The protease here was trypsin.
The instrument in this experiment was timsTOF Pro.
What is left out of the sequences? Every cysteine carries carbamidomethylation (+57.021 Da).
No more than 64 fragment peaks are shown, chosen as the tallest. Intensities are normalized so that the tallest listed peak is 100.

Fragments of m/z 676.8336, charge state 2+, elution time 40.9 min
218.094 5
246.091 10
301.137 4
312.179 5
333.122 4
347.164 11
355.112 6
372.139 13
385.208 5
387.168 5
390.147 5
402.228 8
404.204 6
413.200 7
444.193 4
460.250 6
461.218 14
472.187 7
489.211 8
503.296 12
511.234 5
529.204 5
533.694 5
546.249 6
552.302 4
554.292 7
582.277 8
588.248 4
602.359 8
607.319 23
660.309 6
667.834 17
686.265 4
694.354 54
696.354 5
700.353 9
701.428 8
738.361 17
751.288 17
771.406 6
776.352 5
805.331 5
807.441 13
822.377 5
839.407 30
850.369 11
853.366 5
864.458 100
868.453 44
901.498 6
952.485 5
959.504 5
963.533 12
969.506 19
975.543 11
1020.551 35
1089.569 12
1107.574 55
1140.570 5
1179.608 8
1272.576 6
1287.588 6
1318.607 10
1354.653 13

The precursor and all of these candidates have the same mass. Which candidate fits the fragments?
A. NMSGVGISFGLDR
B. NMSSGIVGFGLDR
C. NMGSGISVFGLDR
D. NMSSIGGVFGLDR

A - NMSGVGISFGLDR.

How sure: 99%
What each peak is: y4 at 460.250, y5 at 607.319, y6 at 694.354, y7 at 807.441, y8 at 864.458, y9 at 963.533, y10 at 1020.551, y11 at 1107.574, y11(2+) at 554.292, b2 at 246.091, b3 at 333.122, b4 at 390.147, b5 at 489.211, y11-18 at 1089.569, b4-18 at 372.139, b5-17 at 472.187, b6-17 at 529.204, a2 at 218.094, a5 at 461.218, p-18(2+) at 667.834
Likely interfering peptide: M(+15.99)AQTTSDVPITPAGVYSFK (3+, m/z 677.00): b7 at 751.288, y7 at 771.406, y8 at 868.453, y9 at 969.506